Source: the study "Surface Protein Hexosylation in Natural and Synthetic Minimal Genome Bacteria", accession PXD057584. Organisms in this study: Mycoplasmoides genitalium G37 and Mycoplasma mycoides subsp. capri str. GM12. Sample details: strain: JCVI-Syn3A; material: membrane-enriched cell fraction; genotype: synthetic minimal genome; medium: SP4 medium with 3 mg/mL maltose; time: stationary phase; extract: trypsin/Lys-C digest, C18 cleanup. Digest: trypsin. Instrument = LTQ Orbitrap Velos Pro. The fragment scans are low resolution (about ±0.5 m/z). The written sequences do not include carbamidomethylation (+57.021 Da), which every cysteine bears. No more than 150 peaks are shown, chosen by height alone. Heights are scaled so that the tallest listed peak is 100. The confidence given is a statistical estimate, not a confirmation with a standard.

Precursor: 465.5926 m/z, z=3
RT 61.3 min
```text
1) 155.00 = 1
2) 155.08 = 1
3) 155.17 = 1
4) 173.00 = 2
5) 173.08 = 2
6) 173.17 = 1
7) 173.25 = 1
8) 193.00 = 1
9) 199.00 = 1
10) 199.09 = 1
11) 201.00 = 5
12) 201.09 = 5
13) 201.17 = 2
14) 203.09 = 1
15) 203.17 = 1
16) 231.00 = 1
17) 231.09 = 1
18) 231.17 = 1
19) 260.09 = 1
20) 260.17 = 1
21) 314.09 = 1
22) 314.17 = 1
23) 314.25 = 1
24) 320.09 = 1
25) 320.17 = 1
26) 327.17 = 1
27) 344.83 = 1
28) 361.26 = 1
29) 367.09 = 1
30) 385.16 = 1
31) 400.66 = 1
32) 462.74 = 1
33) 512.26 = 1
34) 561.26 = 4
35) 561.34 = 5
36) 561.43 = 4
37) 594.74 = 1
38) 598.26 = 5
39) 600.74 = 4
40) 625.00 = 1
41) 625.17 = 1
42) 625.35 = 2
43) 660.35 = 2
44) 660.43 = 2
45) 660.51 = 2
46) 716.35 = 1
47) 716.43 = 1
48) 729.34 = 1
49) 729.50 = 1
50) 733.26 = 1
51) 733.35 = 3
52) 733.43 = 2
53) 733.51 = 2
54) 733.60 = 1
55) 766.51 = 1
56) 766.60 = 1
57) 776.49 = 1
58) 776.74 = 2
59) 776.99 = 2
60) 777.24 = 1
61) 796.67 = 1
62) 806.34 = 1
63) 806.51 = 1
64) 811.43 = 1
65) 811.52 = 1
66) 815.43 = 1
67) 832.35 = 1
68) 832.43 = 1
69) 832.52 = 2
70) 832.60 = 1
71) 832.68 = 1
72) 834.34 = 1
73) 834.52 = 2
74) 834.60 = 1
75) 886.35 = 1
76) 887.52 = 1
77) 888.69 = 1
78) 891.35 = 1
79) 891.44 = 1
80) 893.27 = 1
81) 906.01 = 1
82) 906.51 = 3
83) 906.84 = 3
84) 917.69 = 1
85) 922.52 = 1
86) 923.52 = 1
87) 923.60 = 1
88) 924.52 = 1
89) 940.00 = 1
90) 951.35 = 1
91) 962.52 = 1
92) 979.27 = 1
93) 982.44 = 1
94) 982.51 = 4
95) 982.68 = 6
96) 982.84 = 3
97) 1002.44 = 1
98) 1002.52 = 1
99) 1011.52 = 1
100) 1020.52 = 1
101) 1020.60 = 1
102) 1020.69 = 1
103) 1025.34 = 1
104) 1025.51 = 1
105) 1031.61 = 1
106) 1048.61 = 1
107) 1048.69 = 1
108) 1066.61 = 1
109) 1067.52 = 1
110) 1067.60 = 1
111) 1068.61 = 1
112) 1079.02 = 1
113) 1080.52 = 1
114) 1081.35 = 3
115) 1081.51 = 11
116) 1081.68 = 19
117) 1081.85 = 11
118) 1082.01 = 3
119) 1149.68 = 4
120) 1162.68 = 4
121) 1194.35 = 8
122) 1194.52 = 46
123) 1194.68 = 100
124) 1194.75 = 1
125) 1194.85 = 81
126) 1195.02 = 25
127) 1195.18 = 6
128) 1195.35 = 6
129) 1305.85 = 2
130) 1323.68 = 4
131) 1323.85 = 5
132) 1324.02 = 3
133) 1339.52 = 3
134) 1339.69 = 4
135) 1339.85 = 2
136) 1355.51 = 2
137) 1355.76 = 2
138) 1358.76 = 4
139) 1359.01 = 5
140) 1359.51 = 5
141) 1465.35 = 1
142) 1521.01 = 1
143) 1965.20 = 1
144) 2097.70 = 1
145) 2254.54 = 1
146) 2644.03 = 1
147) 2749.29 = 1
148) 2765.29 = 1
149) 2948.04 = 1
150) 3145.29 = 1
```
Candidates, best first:
#1 AELVNHAVSLVDK [90%]
Formula: C61H103N17O20
Calculated mass: 1393.7565 Da
Intensity explained: 30%
Bond coverage: 6 of 12
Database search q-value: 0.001
Protein match: Small ribosomal subunit protein bS20 (rpsT, Q6MUE6)
Location: 47-59
Observed mass: 1393.756 Da
Annotated peaks: 201.00 = b2; 561.34 = y5; 598.26 = y11^2; 660.43 = y6; 982.68 = y9; 1081.68 = y10; 1194.68 = y11; 1323.85 = y12